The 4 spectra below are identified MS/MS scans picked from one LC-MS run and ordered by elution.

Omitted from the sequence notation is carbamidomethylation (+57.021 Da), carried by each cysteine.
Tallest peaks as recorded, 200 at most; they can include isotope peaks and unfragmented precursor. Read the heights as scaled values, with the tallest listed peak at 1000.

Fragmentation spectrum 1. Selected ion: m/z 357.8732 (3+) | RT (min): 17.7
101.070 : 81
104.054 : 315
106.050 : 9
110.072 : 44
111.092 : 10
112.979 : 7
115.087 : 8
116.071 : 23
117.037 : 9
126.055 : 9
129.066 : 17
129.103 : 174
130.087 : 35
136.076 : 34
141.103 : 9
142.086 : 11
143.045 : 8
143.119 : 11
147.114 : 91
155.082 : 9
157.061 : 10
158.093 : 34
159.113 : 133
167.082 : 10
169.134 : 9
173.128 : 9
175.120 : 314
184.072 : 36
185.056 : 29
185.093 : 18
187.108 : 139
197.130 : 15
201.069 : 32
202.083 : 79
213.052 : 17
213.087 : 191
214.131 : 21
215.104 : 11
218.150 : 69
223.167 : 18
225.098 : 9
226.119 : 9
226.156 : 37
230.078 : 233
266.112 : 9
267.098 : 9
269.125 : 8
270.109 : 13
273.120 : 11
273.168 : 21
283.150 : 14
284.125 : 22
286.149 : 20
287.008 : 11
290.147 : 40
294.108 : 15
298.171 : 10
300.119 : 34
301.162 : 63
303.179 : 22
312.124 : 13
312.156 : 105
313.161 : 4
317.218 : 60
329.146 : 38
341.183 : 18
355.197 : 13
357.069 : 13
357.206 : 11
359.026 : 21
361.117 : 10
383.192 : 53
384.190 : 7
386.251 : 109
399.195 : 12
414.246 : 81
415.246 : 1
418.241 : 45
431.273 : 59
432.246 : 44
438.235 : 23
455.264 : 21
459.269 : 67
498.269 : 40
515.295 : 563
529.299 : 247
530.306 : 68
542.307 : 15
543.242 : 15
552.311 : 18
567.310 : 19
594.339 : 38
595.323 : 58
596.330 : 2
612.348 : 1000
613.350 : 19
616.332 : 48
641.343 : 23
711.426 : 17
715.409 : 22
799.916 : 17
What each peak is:
175.120 y1 +R
303.179 y2 +Q
459.269 y4 +GV
214.131 b2 +RG
301.162 b3 +S
414.246 b4 +I
542.307 b5 +Q
158.093 y1-NH3
286.149 y2-NH3
641.343 y6-NH3
283.150 b3-H2O
298.171 b6-H2O++
273.168 a3
386.251 a4
101.070 Q immonium
415.246 b4 13C
Sequence: RGSIQAGVQR
Conf.: 90%
Mods: none
Another precursor seems to contribute: VSPDVAK (2+, m/z 358.20): y1 147.114, b2 187.108, y2 218.150, y3 317.218, y4 432.246, y5 529.299, y6 616.332

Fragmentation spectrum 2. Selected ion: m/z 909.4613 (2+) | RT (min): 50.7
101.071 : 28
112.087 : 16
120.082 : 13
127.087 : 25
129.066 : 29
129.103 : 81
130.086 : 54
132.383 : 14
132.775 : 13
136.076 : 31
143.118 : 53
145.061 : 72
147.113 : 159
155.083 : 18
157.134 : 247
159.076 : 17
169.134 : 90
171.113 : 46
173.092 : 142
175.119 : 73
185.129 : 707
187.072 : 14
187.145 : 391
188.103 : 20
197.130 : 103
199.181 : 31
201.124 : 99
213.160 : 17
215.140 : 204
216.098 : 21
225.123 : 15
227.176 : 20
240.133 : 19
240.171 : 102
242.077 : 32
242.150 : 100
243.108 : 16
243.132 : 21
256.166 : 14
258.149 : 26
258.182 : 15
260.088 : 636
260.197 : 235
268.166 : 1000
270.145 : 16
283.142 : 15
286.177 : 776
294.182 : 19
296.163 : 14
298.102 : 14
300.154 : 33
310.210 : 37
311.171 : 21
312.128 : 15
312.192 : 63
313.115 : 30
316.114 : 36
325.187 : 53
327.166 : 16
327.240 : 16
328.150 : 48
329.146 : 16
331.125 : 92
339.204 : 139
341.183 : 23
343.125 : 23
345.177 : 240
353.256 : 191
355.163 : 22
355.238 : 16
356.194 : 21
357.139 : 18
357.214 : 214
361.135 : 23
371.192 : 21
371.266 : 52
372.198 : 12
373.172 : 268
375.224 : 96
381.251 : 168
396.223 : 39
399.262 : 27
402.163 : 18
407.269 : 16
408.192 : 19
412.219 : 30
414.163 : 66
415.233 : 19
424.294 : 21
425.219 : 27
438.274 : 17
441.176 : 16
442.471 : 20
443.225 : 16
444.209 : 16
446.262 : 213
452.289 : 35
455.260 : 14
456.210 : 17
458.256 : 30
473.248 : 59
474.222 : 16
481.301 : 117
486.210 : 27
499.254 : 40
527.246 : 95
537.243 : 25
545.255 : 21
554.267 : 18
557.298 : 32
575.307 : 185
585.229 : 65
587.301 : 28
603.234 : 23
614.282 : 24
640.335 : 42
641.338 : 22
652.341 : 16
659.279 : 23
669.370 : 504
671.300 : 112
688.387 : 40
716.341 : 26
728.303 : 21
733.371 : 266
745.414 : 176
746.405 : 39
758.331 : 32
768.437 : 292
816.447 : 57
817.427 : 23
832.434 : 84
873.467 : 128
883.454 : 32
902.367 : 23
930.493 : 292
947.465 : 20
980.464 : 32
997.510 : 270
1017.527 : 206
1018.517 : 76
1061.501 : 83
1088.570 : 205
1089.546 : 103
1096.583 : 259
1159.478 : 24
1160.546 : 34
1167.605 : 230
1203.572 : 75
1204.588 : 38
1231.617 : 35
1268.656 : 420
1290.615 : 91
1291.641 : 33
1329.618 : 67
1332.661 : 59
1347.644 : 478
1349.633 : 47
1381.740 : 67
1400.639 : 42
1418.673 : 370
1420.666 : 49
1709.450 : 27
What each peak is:
175.119 y1 +R
537.243 y4 +TNM(ox)
733.371 y6 +PV
832.434 y7 +V
947.465 y8 +D
1061.501 y9 +N
1231.617 y11 +AV
1332.661 y12 +T
145.061 b2 +SG
260.088 b3 +D
373.172 b4 +I
587.301 b6 +IT
372.198 y3-CH4SO
473.248 y4-CH4SO
669.370 y6-CH4SO
716.341 y6-NH3
768.437 y7-CH4SO
997.510 y9-CH4SO
1096.583 y10-CH4SO
1268.656 y12-CH4SO
1381.740 y13-CH4SO
242.077 b3-H2O
355.163 b4-H2O
640.335 b7-H2O
345.177 a4
112.087 R-NH3 immonium
641.338 b7-H2O 13C
Sequence: SGDIITAVNDVPVTNM(ox)R
Conf.: 90%
Mods: oxidation on M16
Another precursor seems to contribute: LATIAGSDASGGAGLEADLK (2+, m/z 908.97): y1 147.113, b2 185.129, y2 260.197, b3 286.177, y3 375.224, b4 399.262, y4 446.262, y5 575.307, y6 688.387, y7 745.414, y8 816.447, y9 873.467, y10 930.493, y11 1017.527, y14 1290.615, y15 1347.644, y16 1418.673

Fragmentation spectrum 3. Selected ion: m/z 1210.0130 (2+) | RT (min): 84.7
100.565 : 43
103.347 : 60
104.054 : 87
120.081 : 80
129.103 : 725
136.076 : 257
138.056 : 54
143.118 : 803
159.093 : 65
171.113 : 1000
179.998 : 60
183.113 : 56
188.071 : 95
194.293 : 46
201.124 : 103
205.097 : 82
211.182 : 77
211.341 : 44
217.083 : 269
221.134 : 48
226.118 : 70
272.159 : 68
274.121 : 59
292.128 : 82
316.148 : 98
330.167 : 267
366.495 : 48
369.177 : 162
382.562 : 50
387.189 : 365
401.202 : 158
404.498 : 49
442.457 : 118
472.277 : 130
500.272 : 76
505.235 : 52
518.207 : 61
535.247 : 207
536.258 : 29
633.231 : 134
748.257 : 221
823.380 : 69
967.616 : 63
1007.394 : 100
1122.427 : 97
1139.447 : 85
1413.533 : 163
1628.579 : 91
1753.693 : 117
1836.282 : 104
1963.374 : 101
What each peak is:
205.097 y1 +W
292.128 y2 +S
535.247 y4 +KD
1413.533 y11
171.113 b2 +AV
272.159 b3 +T
387.189 b4 +D
500.272 b5 +L
1753.693 b15
274.121 y2-H2O
633.231 y10-NH3++
369.177 b4-H2O
143.118 a2
472.277 a5
183.113 int. VT-H2O
201.124 int. VT
217.083 int. TD
316.148 int. VTD
330.167 int. TDL
104.054 M immonium
136.076 Y immonium
159.093 W immonium
Sequence: AVTDLYEVDMRDDDDMKDSW
Conf.: 90%
Mods: none

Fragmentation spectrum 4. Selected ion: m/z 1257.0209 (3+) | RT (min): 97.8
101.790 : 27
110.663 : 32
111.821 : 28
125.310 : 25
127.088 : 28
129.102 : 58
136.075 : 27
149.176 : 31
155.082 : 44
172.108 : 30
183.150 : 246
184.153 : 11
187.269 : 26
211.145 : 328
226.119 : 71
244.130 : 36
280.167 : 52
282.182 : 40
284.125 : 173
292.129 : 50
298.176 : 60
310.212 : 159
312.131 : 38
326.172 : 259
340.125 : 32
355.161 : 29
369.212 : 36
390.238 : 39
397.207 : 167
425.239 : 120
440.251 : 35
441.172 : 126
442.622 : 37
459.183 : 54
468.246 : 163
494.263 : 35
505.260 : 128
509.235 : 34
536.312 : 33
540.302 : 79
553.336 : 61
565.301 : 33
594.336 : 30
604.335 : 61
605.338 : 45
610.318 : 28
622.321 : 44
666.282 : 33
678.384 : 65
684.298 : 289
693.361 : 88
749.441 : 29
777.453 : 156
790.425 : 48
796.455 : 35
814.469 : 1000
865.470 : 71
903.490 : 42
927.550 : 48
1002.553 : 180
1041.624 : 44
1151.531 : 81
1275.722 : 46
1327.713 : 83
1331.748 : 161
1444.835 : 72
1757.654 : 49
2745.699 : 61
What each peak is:
390.238 y3 +KDK
505.260 y4 +D
604.335 y5 +V
814.469 y7 +PL
927.550 y8 +I
1331.748 y12
1444.835 y13 +L
459.183 b6
684.298 b9 +PGA
1151.531 b14
129.102 y1-H2O
244.130 y2-H2O
796.455 y7-H2O
312.131 b5-H2O
441.172 b6-H2O
666.282 b9-H2O
226.119 int. PGA
280.167 int. PLS-H2O
282.182 int. IAP
284.125 int. GEP
292.129 int. GYA
298.176 int. PLS
310.212 int. PIV
326.172 int. PLD
355.161 int. EPGA
397.207 int. PGEI
425.239 int. VPLD
468.246 int. PGEIA
509.235 int. PGAPGE
540.302 int. PLSLE
553.336 int. PLVDK
565.301 int. PGEIAP
136.075 Y immonium
605.338 y5 13C
Sequence: TGGGGEPGAPGEIAPIVPLDPLSLELGYALIPLVDKDK
Conf.: 90%
Mods: none

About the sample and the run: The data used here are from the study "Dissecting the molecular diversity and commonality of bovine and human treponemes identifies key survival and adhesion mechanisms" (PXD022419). Digest: trypsin. What were the spectra measured on? Q Exactive.